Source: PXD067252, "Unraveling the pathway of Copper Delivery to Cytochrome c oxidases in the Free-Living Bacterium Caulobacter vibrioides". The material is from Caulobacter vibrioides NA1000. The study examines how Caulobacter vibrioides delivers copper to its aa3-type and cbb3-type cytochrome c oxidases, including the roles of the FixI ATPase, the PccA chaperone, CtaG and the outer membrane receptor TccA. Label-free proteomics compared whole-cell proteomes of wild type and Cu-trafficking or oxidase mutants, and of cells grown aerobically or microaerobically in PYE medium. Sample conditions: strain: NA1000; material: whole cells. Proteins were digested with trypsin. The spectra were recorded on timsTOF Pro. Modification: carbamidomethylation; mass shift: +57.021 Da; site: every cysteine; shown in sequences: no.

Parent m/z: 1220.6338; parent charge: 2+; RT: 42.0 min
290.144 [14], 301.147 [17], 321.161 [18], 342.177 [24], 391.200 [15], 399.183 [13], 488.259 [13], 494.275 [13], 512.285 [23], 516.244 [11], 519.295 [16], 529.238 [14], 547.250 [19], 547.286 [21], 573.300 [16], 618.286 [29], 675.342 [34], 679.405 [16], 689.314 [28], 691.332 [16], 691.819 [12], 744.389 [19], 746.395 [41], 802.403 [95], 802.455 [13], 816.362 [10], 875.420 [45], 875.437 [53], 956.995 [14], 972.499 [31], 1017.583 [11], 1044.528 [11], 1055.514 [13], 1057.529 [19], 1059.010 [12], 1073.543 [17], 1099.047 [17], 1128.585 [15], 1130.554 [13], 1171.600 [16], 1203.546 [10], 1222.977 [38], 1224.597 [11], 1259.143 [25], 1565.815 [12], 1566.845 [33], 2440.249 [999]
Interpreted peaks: y2 at 290.144, y5 at 547.250, y6 at 618.286, y7 at 689.314, y8 at 802.403, y10 at 972.499, y12 at 1171.600, y16 at 1565.815, y21++ at 1057.529, y23++ at 1128.585, b6 at 512.285, b7 at 675.342, b8 at 746.395, b9 at 875.420, b11 at 1073.543, y5-H2O at 529.238, b6-H2O at 494.275, b11-H2O at 1055.514, parent at 2440.249, int(AEPT) at 399.183
Leading candidate: ALAAQGYAEPTPVQAAVLAADAADR
Confidence in the match: firm, 99%
Modified residues: none; Formula: C106H170N30O36; Calculated monoisotopic mass: 2439.2394 Da; Protein match: DEAD-box RNA helicase-like protein (CCNA_01546, A0A0H3C896); Species: Caulobacter vibrioides; Measured neutral mass: 2439.253 Da; Order not fixed by the main ion series: A1-L2, Q5-G6, P10-T11, P12-V13, Q14-A15, A16-V17, D21-A23, D24-R25